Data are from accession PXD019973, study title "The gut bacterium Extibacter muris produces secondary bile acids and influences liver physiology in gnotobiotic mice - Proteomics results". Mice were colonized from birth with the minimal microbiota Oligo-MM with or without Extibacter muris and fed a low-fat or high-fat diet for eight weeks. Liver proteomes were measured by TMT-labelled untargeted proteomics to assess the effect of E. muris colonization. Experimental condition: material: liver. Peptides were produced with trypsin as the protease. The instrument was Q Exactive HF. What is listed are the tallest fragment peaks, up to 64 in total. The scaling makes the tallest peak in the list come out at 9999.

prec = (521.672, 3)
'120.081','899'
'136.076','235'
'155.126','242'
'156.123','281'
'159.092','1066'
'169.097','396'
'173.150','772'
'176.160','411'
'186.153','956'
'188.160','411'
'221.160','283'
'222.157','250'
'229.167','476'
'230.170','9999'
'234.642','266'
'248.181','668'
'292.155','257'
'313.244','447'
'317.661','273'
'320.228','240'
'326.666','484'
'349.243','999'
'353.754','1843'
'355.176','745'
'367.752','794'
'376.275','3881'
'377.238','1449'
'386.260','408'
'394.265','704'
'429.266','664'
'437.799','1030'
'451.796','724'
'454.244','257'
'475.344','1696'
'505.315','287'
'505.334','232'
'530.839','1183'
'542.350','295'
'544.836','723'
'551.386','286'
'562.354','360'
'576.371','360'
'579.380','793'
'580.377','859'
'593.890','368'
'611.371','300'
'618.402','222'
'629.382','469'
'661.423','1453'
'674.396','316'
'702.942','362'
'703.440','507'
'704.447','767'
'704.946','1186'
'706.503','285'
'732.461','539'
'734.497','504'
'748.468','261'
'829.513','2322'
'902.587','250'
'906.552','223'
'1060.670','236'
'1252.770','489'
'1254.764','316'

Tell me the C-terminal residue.
It is lysine (K).

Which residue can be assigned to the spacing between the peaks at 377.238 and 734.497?
The residue matching the gap of 357.259 is lysine (K) with a TMT 6/10/11-plex tag, residue mass 357.258.

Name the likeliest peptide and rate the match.
[TMT6plex]-FK[TMT6plex]PAWVK[TMT6plex], probability 99%

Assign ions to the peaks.
mz,ion
230.170,cleaved tag
376.275,y1
829.513,y5
475.344,y2
661.423,y3
377.238,b1
159.092,imm W
349.243,a1
120.081,imm F
367.752,b2²⁺
355.176,internal-PAW
451.796,b4²⁺
544.836,b5²⁺
732.461,y4
734.497,b2
593.890,y6²⁺
706.503,a2
454.244,internal-PAWV
902.587,b4

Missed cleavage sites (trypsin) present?
None.

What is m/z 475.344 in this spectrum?
What appears at m/z 475.344 is y2, namely the last 2 residues (VK), charge 1+.